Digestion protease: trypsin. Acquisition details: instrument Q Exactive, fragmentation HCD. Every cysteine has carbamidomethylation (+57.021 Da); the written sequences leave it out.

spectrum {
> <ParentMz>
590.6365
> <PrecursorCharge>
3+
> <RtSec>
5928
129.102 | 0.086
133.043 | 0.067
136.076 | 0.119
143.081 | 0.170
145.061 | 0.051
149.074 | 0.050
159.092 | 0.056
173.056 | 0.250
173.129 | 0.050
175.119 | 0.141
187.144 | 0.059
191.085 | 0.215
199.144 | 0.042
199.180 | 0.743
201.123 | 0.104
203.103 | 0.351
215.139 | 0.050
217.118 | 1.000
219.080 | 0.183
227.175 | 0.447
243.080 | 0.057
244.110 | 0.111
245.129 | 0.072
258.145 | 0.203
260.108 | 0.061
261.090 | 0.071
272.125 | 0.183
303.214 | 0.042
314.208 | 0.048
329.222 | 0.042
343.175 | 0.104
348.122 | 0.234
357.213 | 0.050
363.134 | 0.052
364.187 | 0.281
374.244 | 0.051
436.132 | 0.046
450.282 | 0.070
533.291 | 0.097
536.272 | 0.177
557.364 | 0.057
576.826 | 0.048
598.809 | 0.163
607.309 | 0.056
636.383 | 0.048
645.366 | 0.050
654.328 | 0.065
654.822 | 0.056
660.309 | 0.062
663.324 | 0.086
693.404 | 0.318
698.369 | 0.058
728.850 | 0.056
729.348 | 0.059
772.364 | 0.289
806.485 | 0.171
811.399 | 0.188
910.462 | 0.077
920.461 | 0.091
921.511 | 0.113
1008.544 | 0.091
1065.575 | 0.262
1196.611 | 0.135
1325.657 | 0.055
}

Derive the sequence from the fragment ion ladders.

The precursor has m/z 590.6365 and charge 3+, which gives a neutral mass of 1768.888 Da.

y ladder, starting at 19.018 for water plus a proton, read from the C-terminus:
y1 175.119: +156.101 = R
y2 303.214: +128.095 = K
y3 450.282: +147.068 = F
y5 636.383: +186.101 = a mass that would fit S + V
y6 693.404: +57.021 = G
y7 806.485: +113.081 = L/I
y8 921.511: +115.026 = D
y9 1008.544: +87.033 = S
y10 1065.575: +57.031 = G
y11 1196.611: +131.036 = M
y12 1325.657: +129.046 = E
Remainder from the last y ion to MH+: 444.24 = unidentified residues

b series, read from the N-terminus, starting from a proton (1.007):
b2 227.175: +226.168 = a gap consistent with L/I + L/I
b3 314.208: +87.033 = S

Across the two ladders, b 314.208 to the complement of y 1325.657: 131.04 = M

So far the sequence reads [226.168]SMEMGSDLG[186.101]FKR, with masses in place of the unread parts. Each L may be isoleucine.

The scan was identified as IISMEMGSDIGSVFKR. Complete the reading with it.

Gap 226.168 -> II (226.168)
Gap 186.101 -> SV (186.100)
Its calculated mass is 1768.885 Da, and the precursor gives 1768.888.

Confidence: near certain, 99%
Ion assignments: 175.119 -> y1, 199.180 -> a2, 227.175 -> b2, 258.145 -> int. IGS, 303.214 -> y2, 314.208 -> b3, 348.122 -> int. SME, 357.213 -> int. IGSV, 450.282 -> y3, 533.291 -> y10²⁺, 598.809 -> y11²⁺, 636.383 -> y5, 654.328 -> y12-H2O²⁺, 654.822 -> y12-NH3²⁺, 663.324 -> y12²⁺, 693.404 -> y6, 728.850 -> y13²⁺, 729.348 -> y13²⁺ 13C, 772.364 -> y14²⁺, 806.485 -> y7, 921.511 -> y8, 1008.544 -> y9, 1065.575 -> y10, 1196.611 -> y11, 1325.657 -> y12